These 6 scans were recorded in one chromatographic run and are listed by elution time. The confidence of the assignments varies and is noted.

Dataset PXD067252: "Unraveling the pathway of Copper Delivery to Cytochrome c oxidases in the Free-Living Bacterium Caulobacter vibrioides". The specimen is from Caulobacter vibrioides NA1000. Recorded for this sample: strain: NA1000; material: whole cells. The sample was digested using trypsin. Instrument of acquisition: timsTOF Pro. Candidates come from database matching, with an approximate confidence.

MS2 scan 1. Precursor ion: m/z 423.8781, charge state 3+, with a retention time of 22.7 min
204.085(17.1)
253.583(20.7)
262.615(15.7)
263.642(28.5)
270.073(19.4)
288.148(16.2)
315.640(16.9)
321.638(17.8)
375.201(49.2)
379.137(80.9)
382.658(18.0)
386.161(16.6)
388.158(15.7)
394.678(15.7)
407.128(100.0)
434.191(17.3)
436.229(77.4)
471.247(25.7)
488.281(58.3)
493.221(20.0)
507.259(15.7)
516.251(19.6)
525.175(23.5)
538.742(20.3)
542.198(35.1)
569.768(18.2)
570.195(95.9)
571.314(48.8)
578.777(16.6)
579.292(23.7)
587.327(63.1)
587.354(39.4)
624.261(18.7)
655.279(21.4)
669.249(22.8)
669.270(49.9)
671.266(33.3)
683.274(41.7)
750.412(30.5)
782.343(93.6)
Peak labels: {"y4": 375.201, "y5 +L": 488.281, "y6 +V": 587.354, "y7 +Y": 750.412, "y11^2+": 578.777, "b6": 683.274, "b7 +V": 782.343, "y5-17": 471.247, "y11-18^2+": 569.768, "a6": 655.279, "int D(-18.01)GD": 270.073, "int D(-18.01)GDH": 407.128}
Candidate peptides:
#1 LD(-18.01)GDHYVLNGGK - 20%
#2 LDGD(-18.01)HYVLNGGK - 20%

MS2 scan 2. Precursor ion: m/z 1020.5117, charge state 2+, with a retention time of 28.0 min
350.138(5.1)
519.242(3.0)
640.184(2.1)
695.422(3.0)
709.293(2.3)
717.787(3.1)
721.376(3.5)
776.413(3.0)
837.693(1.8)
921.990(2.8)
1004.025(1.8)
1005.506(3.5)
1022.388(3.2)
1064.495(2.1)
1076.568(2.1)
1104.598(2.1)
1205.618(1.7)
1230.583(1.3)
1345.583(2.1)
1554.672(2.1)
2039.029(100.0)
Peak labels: {"y7": 721.376, "y11": 1230.583, "y12 +D": 1345.583, "b6": 695.422, "b9 +DHE": 1076.568, "b10 +Q(+0.98)": 1205.618}
Candidate peptides:
#1 IFILHADHEQ(+0.98)NASTSTVR - 65%
#2 IFILHADHEQN(+0.98)ASTSTVR - 20%

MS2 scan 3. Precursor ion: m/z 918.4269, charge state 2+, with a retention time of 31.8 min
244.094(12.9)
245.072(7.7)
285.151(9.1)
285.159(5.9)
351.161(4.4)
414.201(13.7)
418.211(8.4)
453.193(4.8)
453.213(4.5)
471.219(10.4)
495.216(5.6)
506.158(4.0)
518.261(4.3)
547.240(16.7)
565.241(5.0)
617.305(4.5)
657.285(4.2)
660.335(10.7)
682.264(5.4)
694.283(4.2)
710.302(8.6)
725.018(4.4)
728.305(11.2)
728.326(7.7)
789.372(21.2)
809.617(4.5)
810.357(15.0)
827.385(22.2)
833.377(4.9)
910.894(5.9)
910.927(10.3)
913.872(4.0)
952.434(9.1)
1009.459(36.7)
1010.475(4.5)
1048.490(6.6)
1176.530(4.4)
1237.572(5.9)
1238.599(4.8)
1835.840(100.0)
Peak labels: {"y3 +QDR": 418.211, "y4 +E": 547.240, "y5 +L": 660.335, "y6 +E": 789.372, "y7 +Y": 952.434, "y8 +G": 1009.459, "y10 +Q(+0.98)V": 1237.572, "y14^2+": 833.377, "b3 +GLN": 285.159, "b4 +E": 414.201, "b5 +G": 471.219, "b7 +QQ(+0.98)": 728.326, "b8 +V": 827.385, "b11 +GYE": 1176.530, "b5-18": 453.213, "b7-18": 710.302, "b8-17": 810.357, "precursor": 1835.840, "int NE": 244.094}
Candidate peptides:
#1 GLNEGQQ(+0.98)VGYELEQDR - 90%
#2 GLNEGQ(+0.98)QVGYELEQDR - 5%

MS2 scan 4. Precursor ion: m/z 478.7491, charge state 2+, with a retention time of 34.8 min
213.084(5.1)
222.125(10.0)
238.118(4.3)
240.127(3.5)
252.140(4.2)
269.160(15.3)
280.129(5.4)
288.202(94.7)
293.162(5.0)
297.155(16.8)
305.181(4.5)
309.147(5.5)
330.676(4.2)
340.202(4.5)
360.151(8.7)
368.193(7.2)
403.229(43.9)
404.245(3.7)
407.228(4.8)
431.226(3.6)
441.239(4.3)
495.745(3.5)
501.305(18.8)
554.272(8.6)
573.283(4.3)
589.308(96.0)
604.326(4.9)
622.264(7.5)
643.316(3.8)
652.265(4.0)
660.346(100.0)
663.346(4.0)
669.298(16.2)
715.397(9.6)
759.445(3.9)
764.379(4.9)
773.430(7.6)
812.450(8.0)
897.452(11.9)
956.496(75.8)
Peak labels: {"y2 +LR": 288.202, "y3 +D": 403.229, "y4 +W": 589.308, "y5 +A": 660.346, "y5^2+": 330.676, "y6 +I": 773.430, "b4": 297.155, "b5 +A": 368.193, "b6 +W": 554.272, "b7 +D": 669.298, "y5-17": 643.316, "y8-18^2+": 441.239, "a4": 269.160, "precursor": 956.496}
Candidate peptides:
#1 GS(-18.01)GIAWDLR - 80%

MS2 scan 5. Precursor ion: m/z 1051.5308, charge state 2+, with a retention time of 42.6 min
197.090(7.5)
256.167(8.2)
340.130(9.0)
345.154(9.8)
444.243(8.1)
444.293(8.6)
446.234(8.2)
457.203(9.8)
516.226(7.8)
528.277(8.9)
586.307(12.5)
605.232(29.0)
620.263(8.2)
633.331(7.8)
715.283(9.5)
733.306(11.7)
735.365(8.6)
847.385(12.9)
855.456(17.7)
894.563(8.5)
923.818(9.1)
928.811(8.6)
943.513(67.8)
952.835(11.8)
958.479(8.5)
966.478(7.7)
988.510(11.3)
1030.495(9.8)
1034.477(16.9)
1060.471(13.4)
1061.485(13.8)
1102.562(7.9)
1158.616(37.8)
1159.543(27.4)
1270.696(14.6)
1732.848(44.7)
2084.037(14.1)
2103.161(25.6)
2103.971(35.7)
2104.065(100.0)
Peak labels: {"y8": 943.513, "y11 +LDV": 1270.696, "b3 +VNM": 345.154, "b5 +ME": 605.232, "b6 +Q": 733.306, "b9 +VLD": 1060.471, "b10 +V": 1159.543, "b2-17": 197.090, "b6-18": 715.283}
Candidate peptides:
#1 VNMMEQVLDVPQQ(+0.98)EVITK - 25%
#2 VNMMEQVLDVPQ(+0.98)QEVITK - 20%

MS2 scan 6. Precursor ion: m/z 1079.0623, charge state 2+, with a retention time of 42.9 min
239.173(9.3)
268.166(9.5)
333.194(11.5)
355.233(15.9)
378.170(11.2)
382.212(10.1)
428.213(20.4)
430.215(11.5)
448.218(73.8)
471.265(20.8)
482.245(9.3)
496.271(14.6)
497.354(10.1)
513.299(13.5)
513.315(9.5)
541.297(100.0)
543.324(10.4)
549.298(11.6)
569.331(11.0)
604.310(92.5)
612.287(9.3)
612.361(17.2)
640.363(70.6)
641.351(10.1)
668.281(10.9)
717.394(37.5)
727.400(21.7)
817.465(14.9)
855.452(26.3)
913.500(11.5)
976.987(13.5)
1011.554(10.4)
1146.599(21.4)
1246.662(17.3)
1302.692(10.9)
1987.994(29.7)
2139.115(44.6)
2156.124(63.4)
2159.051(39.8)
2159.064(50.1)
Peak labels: {"y2 +WK": 333.194, "y3 +D": 448.218, "y5 +GV": 604.310, "y6 +L": 717.394, "y10": 1146.599, "y12 +GV": 1302.692, "b5": 428.213, "b6 +L": 541.297, "b7 +V": 640.363, "b8 +S": 727.400, "b9 +Q": 855.452, "b11 +GV": 1011.554, "y3-18": 430.215}
Candidate peptides:
#1 AVADALVSQGVSQN(+0.98)VLGVDWK - 55%
#2 AVADALVSQGVSQ(+0.98)NVLGVDWK - 40%